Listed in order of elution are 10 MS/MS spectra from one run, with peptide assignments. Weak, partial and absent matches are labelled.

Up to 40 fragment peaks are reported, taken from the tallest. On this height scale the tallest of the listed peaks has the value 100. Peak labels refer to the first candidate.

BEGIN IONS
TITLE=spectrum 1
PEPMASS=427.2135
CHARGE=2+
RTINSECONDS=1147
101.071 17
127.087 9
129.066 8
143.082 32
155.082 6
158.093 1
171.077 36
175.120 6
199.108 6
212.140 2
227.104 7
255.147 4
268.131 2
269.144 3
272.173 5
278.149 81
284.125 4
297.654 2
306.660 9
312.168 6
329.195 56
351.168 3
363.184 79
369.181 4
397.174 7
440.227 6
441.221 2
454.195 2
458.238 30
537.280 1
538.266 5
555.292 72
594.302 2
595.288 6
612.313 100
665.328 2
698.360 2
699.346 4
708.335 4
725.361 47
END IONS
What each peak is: 101.071 a2, 127.087 GP-28 internal, 129.066 b2, 143.082 P[Oxidation]G-28 internal, 155.082 GP internal, 158.093 y1-17, 171.077 P[Oxidation]G internal, 175.120 y1, 199.108 P[Oxidation]P[Oxidation]-28 internal, 227.104 P[Oxidation]P[Oxidation] internal, 255.147 y2-17, 268.131 P[Oxidation]GP internal, 272.173 y2, 278.149 y5^2, 284.125 P[Oxidation]GP[Oxidation] internal, 306.660 y6^2, 312.168 y3-17, 329.195 y3, 363.184 y7^2, 397.174 P[Oxidation]GP[Oxidation]P[Oxidation] internal, 454.195 P[Oxidation]GP[Oxidation]P[Oxidation]G internal, 538.266 y5-17, 555.292 y5, 595.288 y6-17, 612.313 y6, 708.335 y7-17, 725.361 y7
Candidates, best first:
1) GAP[Oxidation]GP[Oxidation]P[Oxidation]GPR 0.50
2) GAP[Oxidation]GPP[Oxidation]GP[Oxidation]R 0.25

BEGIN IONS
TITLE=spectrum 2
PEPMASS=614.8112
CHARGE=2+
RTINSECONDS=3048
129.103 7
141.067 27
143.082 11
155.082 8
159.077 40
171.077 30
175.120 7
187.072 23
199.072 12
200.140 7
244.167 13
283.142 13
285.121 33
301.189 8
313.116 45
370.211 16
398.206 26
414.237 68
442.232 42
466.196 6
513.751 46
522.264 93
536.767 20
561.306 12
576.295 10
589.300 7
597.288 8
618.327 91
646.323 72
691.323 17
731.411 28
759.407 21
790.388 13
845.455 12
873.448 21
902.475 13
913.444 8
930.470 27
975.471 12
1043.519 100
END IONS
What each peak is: 129.103 a2, 175.120 y1, 536.767 y11^2, 576.295 y6, 691.323 y7, 790.388 y8, 975.471 y10
Candidates, best first:
1) GVPGQVDAAMAGR 0.90
Species: Homo sapiens
Specificity: one end was not made by the enzyme

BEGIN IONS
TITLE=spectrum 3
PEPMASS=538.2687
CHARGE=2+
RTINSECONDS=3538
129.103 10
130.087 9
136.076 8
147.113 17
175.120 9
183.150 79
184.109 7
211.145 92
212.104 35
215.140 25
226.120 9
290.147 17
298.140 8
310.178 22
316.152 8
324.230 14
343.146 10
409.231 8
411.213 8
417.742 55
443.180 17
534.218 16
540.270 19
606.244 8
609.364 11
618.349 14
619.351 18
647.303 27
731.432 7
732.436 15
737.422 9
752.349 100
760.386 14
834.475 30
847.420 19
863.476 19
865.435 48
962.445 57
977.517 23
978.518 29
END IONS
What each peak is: 175.120 y1, 290.147 y2, 298.140 b3-18, 316.152 b3, 534.218 y4, 647.303 y5, 760.386 y6, 847.420 y7, 962.445 y8
Candidates, best first:
1) IDSLLEN[Deamidated]DR 0.98
Species: Homo sapiens

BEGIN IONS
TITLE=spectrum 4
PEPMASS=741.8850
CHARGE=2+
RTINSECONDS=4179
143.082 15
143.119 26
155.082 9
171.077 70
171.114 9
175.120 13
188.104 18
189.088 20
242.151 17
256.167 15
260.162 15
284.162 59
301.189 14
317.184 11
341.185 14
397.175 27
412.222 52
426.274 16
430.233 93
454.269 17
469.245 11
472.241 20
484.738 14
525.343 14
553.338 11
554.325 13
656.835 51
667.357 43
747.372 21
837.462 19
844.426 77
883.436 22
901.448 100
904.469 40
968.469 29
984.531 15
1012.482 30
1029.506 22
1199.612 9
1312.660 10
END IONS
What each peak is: 143.082 P[Oxidation]G-28 internal, 143.119 a2, 155.082 GP internal, 171.077 P[Oxidation]G internal, 171.114 b2, 242.151 y2-18, 256.167 a3, 260.162 y2, 284.162 b3, 317.184 y3, 341.185 b4, 412.222 y4-18, 426.274 a5, 430.233 y4, 454.269 b5, 469.245 P[Oxidation]GLQG internal, 656.835 y13^2, 747.372 y7, 844.426 y8, 901.448 y9, 1012.482 y10-17, 1029.506 y10, 1199.612 y12, 1312.660 y13
Candidates, best first:
1) GLP[Oxidation]GLQGPP[Oxidation]GFP[Oxidation]GP[Oxidation]K 0.75

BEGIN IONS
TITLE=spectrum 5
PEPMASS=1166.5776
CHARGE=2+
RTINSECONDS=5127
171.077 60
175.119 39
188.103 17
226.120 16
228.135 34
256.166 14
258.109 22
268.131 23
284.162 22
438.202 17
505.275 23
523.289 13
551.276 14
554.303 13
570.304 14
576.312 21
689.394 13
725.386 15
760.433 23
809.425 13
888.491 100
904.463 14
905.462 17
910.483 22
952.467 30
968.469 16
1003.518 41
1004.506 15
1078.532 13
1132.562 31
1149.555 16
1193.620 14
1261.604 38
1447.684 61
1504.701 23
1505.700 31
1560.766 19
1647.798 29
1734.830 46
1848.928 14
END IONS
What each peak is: 175.119 y1, 228.135 b2, 256.166 ALA internal, 258.109 QE internal, 505.275 y4, 576.312 y5, 689.394 y6, 760.433 y7, 888.491 y8, 1003.518 y9, 1132.562 y10, 1261.604 y11, 1447.684 y12, 1560.766 y13, 1647.798 y14, 1734.830 y15
Candidates, best first:
1) VQEQLSSLWEEN[Deamidated]QALATQTR 0.98
Species: Homo sapiens

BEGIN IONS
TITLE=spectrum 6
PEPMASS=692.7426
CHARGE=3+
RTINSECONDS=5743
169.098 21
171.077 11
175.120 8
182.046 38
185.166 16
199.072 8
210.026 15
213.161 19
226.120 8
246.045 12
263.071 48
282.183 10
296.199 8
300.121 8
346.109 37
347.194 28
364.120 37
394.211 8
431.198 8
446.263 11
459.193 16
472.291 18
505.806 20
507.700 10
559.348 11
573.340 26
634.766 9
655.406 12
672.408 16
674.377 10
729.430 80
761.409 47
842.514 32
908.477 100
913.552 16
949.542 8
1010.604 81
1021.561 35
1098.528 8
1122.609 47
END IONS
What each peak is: 175.120 y1, 185.166 a2, 213.161 b2, 226.120 PAG internal, 282.183 PAL internal, 472.291 y4, 505.806 y10^2, 573.340 y5, 655.406 b6, 672.408 y6, 729.430 y7, 842.514 y8, 913.552 y9, 949.542 b10-18, 1010.604 y10
Candidates, best first:
1) VLVTIEPAGSVPALGVTPTVR 0.99
Species: Homo sapiens
Specificity: one end was not made by the enzyme

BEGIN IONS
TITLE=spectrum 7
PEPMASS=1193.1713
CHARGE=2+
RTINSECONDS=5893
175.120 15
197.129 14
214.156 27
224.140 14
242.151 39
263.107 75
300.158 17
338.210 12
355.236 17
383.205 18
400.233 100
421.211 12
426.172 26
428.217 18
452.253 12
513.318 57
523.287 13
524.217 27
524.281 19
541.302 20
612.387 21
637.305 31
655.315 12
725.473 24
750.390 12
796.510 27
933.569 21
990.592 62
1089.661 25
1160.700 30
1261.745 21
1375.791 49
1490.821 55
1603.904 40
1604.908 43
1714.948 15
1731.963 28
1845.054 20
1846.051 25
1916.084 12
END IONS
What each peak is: 175.120 y1, 214.156 a2, 224.140 b2-18, 242.151 b2, 300.158 IN[Deamidated]A internal, 338.210 b3-17, 355.236 b3, 383.205 y4-17, 400.233 y4, 428.217 N[Deamidated]ALQ internal, 452.253 b4-18, 513.318 y5, 523.287 b5-18, 524.281 b5-17, 541.302 b5, 612.387 y6, 725.473 y7, 796.510 y8, 933.569 y9, 990.592 y10, 1089.661 y11, 1160.700 y12, 1261.745 y13, 1375.791 y14, 1490.821 y15, 1603.904 y16, 1604.908 y16 M+1, 1714.948 y17-17, 1731.963 y17, 1845.054 y18, 1846.051 y18 M+1, 1916.084 y19
Candidates, best first:
1) QLIN[Deamidated]ALQIN[Deamidated]NTAVGHALVLPAGR 0.95
Species: Homo sapiens

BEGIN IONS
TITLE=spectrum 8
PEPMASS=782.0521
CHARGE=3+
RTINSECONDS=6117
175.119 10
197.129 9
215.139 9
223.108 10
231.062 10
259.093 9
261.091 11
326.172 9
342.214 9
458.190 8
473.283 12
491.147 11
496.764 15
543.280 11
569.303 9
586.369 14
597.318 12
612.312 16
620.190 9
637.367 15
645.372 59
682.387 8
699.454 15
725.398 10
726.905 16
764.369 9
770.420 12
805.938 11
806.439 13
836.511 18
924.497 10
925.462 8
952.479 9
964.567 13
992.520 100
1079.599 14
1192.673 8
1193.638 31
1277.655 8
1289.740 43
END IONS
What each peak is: 175.119 y1, 231.062 b2, 259.093 EE internal, 261.091 ME internal, 326.172 PLD internal, 473.283 y4, 491.147 b4, 586.369 y5, 620.190 b5, 645.372 y11^2, 699.454 y6, 726.905 y12^2, 770.420 y13^2, 805.938 y14^2, 806.439 y14^2 M+1, 836.511 y7, 964.567 y8, 1079.599 y9, 1192.673 y10, 1289.740 y11
Candidates, best first:
1) DDMEELASYPLDQHLIQLGR picked at isotope +1 0.99
Species: Homo sapiens

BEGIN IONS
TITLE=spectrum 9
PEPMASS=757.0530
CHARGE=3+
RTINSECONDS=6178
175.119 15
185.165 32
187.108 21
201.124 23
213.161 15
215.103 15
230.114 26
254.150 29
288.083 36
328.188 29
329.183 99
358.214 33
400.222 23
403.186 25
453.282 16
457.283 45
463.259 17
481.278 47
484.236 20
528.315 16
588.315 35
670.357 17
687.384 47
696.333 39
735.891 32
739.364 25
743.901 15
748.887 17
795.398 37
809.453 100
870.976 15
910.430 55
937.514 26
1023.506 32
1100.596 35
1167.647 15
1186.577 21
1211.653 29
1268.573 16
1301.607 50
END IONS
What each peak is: nothing assigned
Candidates, best first: not identified

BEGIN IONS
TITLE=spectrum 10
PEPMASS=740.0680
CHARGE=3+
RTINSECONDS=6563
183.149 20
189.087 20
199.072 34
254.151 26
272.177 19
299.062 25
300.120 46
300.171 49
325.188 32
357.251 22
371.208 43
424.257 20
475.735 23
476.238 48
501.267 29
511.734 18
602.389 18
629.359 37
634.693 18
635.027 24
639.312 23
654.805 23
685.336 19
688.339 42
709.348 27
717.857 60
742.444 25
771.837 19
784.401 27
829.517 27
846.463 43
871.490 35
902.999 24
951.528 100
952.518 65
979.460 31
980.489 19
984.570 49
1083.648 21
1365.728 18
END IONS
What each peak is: 357.251 y3, 629.359 y6, 742.444 y7, 871.490 y8, 984.570 y9, 1083.648 y10
Candidates, best first:
1) VTFN[Deamidated]GLNQM[Oxidation]IVIELGTNPLK 0.65
2) VTFNGLN[Deamidated]QM[Oxidation]IVIELGTNPLK 0.15

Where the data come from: Material from Homo sapiens was analysed. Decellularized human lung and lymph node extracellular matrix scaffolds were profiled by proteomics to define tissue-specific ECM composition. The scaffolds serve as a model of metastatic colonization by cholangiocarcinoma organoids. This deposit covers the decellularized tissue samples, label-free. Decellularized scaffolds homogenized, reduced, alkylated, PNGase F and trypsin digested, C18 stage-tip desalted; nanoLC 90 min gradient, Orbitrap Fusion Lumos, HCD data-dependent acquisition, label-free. The protease here was trypsin. Run on Orbitrap Fusion Lumos, fragmented with HCD.